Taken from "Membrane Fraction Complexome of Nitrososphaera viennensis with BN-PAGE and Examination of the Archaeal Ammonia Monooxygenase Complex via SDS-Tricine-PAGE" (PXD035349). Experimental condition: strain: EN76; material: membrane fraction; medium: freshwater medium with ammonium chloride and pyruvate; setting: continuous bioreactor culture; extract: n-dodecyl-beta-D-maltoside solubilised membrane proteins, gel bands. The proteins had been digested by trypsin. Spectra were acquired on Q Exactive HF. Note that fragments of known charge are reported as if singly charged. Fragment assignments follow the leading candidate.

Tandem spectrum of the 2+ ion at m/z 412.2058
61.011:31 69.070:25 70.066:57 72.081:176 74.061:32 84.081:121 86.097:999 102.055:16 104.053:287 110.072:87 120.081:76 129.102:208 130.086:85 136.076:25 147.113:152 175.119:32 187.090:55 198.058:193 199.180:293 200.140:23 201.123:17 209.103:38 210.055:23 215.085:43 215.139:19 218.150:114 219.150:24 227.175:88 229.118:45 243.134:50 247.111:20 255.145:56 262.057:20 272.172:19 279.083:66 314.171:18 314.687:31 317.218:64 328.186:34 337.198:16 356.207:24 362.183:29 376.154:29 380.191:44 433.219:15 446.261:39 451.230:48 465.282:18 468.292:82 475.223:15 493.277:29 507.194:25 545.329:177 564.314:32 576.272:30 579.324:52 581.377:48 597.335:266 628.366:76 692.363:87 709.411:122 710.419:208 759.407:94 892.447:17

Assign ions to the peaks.
immonium M (104.053), y1-H2O (129.102), y5 (545.329), immonium V (72.081), y1 (147.113), immonium K-NH3 (84.081), y2 (218.150), y6 (692.363), y1-NH3 (130.086), y6-CH4SO (628.366), b2 (279.083), y3 (317.218), b2-CH4SO (215.085), y4 (446.261), VEV internal (328.186), M[Oxidation]VE internal (376.154), b4 (507.194), y2-H2O (200.140), y2-NH3 (201.123), immonium E (102.055), M[Oxidation]VEV internal (475.223)

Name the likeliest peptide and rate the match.
MM[Oxidation]VEVAK, 0.95

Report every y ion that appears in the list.
y1, y2, y3, y4, y5 and y6.

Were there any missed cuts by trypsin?
No missed cleavages.

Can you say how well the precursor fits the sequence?
We calculate m/z 412.2063, so the error is -1.1 ppm.

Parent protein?
Archaeal thermosome (ths5, A0A060HJE7), residues 85 to 91.